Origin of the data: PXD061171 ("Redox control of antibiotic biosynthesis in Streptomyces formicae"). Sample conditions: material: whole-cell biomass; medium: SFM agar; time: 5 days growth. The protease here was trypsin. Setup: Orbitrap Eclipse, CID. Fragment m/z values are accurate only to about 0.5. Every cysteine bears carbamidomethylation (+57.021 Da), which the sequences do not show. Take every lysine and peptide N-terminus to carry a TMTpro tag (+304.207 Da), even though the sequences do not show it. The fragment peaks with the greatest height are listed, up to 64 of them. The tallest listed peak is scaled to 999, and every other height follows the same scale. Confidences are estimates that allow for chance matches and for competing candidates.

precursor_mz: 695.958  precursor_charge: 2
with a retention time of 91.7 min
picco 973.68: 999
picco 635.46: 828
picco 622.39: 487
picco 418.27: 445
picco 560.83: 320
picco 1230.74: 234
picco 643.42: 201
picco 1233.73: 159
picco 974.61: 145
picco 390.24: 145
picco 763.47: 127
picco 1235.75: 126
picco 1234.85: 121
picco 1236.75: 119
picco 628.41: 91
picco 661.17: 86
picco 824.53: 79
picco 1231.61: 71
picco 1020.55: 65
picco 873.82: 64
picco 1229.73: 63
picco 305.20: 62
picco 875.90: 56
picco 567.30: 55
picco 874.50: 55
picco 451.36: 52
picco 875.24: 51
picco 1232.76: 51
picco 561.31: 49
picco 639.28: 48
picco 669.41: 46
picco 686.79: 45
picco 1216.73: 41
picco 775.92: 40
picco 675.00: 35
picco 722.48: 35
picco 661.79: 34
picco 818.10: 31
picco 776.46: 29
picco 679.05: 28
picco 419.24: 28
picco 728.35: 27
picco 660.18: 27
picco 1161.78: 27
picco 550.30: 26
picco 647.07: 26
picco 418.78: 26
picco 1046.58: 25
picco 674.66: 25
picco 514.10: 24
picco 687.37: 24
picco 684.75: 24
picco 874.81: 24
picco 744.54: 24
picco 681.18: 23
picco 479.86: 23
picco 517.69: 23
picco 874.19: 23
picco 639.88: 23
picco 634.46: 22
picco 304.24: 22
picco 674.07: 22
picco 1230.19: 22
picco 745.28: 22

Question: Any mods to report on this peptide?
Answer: Nope.

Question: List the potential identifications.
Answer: {"LPLPVPVPVR": "98%"}

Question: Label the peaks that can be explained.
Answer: a(1)+ at 390.24, b(1)+ at 418.27, y(5)-NH3+ at 550.30, y(5)+ at 567.30, b(3)+ at 628.41, y(7)+ at 763.47, b(5)+ at 824.53, y(9)+ at 973.68, y(9)+ M+1 at 974.61, b(9)+ at 1216.73

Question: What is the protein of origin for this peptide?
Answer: Aminoglycoside phosphotransferase (KY5_6415c, A0A291QJ02), residues 71 to 80.

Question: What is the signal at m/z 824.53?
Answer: Peak m/z 824.53 -> b(5)+: the first 5 residues (LPLPV), charge 1+.